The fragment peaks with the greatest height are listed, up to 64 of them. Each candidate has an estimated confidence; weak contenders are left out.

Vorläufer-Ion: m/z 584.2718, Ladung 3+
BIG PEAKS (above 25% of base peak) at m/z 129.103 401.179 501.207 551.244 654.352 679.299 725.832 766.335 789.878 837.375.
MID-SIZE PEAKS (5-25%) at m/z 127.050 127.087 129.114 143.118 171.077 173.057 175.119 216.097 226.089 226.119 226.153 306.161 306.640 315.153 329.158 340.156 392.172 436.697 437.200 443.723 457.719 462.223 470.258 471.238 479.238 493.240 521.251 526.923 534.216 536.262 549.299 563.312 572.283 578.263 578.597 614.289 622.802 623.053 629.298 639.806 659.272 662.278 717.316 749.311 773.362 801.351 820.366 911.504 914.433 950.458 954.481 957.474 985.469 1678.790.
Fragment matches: 725.832: y13++, 766.335: y6+, 401.179: b8++, 551.244: y4+, 837.375: y7+, 679.299: y5+, 789.878: y14++, 801.351: b8+, 175.119: y1+, 662.278: y5-NH3+, 457.719: b9++, 493.240: b10++, 985.469: b10+, 578.597: p-NH3+++, 950.458: y8+, 639.806: y11++, 437.200: y3+, 526.923: y14+++, 749.311: y6-NH3+, 173.057: b2+, 717.316: y13-NH3++, 578.263: p-H2O+++, 914.433: b9+, 392.172: b8-H2O++, 306.161: y2+, 306.640: b6-NH3++, 171.077: b4-NH3++, 340.156: y5++, 129.114: immonium R, 315.153: b6++, 329.158: internal-GDR, 957.474: a10+, 534.216: y4-NH3+, 629.298: b6+, 216.097: internal-SQ
Best candidate: GDKGDRGDIASQNMMR (confidence 99%)
Mods: none
Molecular formula: C67H115N25O26S2
Precursor mass error: +2.8 ppm
Intensity explained: 61%
Bond coverage: 12 of 15
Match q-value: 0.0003

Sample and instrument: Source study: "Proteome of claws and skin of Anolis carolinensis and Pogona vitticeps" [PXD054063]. Species listed for the study: Anolis carolinensis and Pogona vitticeps. Recorded for this sample: material: back skin. Proteolytic enzyme: trypsin. Setup: Orbitrap Exploris 480, HCD.